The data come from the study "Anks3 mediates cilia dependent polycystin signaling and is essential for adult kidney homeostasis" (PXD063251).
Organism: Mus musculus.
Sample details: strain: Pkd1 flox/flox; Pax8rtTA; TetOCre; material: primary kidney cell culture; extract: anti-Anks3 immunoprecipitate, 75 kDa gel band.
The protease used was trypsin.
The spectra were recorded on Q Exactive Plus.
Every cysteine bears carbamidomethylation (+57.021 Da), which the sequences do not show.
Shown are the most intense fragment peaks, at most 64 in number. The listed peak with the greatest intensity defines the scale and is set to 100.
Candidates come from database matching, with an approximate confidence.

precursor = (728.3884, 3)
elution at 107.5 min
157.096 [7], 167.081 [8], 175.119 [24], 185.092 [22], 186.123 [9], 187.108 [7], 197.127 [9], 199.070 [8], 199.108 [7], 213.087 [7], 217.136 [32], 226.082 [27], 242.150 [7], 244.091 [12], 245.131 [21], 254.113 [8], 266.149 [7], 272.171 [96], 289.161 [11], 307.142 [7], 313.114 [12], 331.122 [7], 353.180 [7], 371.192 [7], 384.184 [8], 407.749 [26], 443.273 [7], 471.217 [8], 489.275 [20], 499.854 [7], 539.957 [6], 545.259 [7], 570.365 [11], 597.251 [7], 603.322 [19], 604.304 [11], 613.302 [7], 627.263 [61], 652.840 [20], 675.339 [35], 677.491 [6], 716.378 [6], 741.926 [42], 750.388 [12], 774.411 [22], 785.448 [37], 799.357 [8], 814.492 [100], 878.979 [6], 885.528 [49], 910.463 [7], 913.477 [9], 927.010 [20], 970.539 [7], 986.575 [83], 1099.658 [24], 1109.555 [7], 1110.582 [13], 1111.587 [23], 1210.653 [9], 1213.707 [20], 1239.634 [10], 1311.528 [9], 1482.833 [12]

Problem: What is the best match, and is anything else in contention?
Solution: ENSPSVSPTANITAPFGLKPR
Reliability: 99%

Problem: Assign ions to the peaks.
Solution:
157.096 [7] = int SP-CO, 167.081 [8] = int SP-H2O, 175.119 [24] = y1, 185.092 [22] = int SP, 186.123 [9] = ?, 187.108 [7] = int SV, 197.127 [9] = ?, 199.070 [8] = ?, 199.108 [7] = int PT, 213.087 [7] = ?, 217.136 [32] = ?, 226.082 [27] = b2-H2O, 242.150 [7] = ?, 244.091 [12] = b2, 245.131 [21] = ?, 254.113 [8] = ?, 266.149 [7] = ?, 272.171 [96] = y2, 289.161 [11] = ?, 307.142 [7] = ?, 313.114 [12] = b3-H2O, 331.122 [7] = b3, 353.180 [7] = ?, 371.192 [7] = int SPSV, 384.184 [8] = int PTAN, 407.749 [26] = y7++, 443.273 [7] = y8++, 471.217 [8] = ?, 489.275 [20] = ?, 499.854 [7] = ?, 539.957 [6] = ?, 545.259 [7] = ?, 570.365 [11] = y5, 597.251 [7] = b6-NH3, 603.322 [19] = ?, 604.304 [11] = ?, 613.302 [7] = ?, 627.263 [61] = ?, 652.840 [20] = ?, 675.339 [35] = ?, 677.491 [6] = ?, 716.378 [6] = ?, 741.926 [42] = y14++, 750.388 [12] = ?, 774.411 [22] = ?, 785.448 [37] = y15++, 799.357 [8] = ?, 814.492 [100] = y7, 878.979 [6] = ?, 885.528 [49] = y8, 910.463 [7] = ?, 913.477 [9] = ?, 927.010 [20] = y18++, 970.539 [7] = y19++, 986.575 [83] = y9, 1099.658 [24] = y10, 1109.555 [7] = ?, 1110.582 [13] = ?, 1111.587 [23] = ?, 1210.653 [9] = ?, 1213.707 [20] = y11, 1239.634 [10] = ?, 1311.528 [9] = ?, 1482.833 [12] = y14